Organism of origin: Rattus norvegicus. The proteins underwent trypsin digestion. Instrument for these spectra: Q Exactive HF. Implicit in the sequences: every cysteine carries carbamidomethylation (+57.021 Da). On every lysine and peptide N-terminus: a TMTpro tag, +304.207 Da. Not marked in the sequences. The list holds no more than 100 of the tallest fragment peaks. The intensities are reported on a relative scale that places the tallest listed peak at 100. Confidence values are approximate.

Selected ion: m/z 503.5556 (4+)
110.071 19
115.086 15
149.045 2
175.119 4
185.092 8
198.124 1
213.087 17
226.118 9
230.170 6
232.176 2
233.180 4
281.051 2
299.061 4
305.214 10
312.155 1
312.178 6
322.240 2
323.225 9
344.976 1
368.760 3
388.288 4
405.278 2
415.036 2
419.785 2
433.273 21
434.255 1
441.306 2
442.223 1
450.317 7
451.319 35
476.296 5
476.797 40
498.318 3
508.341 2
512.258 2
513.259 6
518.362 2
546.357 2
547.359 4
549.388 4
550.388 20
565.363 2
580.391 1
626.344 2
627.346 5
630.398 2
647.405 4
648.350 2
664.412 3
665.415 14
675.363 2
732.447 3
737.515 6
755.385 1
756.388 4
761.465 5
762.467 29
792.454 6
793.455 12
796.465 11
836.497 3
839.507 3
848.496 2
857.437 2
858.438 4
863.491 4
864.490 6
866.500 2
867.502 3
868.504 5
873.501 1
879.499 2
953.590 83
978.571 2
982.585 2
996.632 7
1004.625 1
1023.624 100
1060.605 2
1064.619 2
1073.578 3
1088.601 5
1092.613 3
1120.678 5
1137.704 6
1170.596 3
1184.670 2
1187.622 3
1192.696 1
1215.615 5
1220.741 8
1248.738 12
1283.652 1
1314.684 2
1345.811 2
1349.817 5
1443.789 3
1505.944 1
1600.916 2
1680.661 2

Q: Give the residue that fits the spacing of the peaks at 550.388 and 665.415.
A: Delta = 115.027; match: aspartate (D) (residue mass 115.027).

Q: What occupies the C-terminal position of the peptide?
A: It is lysine (K).

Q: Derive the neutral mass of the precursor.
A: Multiplying (m/z − 1.00728) by 4 gives a neutral mass of 2010.193 Da.

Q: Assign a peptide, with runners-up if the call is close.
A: KTDAPQPDVK - secure

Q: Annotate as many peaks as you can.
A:
ion	m/z
b3	953.590
y1	451.319
y4	762.467
y2	550.388
y3	665.415
tag ion	305.214
b1	737.515
y3-H2O	647.405
b2^2	419.785
y5-NH3	873.501
internal PDV	312.155

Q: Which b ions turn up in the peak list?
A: b1, b2 and b3.